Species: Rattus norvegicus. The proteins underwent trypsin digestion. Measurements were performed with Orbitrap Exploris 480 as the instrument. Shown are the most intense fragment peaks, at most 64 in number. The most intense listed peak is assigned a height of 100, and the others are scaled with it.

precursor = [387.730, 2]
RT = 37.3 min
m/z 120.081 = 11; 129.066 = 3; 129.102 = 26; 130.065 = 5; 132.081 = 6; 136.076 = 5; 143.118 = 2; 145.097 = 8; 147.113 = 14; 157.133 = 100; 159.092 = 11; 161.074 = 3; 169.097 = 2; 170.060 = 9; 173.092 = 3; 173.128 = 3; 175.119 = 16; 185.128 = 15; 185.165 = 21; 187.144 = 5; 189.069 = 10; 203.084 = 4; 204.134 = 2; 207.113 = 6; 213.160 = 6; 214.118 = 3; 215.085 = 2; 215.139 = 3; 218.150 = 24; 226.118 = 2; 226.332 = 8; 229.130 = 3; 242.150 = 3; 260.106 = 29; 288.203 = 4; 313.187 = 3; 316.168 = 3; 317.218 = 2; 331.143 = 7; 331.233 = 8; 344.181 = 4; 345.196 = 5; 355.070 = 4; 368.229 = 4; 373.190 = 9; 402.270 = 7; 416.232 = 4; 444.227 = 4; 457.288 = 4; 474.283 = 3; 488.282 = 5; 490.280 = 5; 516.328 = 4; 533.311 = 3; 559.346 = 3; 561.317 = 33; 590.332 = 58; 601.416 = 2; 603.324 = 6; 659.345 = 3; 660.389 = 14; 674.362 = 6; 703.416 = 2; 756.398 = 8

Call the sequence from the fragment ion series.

Taking the precursor at m/z 387.730 with its charge of 2+, we get a neutral mass of 773.445 Da.

From a start of water plus a proton (19.018), the y ions read from the C-terminal end:
y1 147.113: +128.095 = K
y2 218.150: +71.037 = A
y3 331.233: +113.083 = L/I
y4 402.270: +71.037 = A
y5 533.311: +131.041 = M
y6 590.332: +57.021 = G
y7 703.416: +113.084 = L/I
Step from the final y ion to the whole peptide (MH+): 71.04 = A

We read the b series from the N-terminus, starting from a proton (1.007):
b2 185.128: +184.121 = possibly A + L/I
b3 242.150: +57.022 = G
b4 373.190: +131.040 = M
b5 444.227: +71.037 = A
End of the b ladder to MH+ - H2O: 312.22 = a mass that would fit R + R

The peptide matched here is AIGMALAK; its mass is calculated as 773.447 Da. Telling L from I takes more than these masses.

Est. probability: 0.99
Fragment ions: y1-H2O at 129.102; y1 at 147.113; a2 at 157.133; int(GM-CO) at 161.074; b2 at 185.128; int(GM) at 189.069; int(MA) at 203.084; y2 at 218.150; b3 at 242.150; int(GMA) at 260.106; int(MAL) at 316.168; y3 at 331.233; a4 at 345.196; b4 at 373.190; y4 at 402.270; a5 at 416.232; b5 at 444.227; y5 at 533.311; y6 at 590.332; y7 at 703.416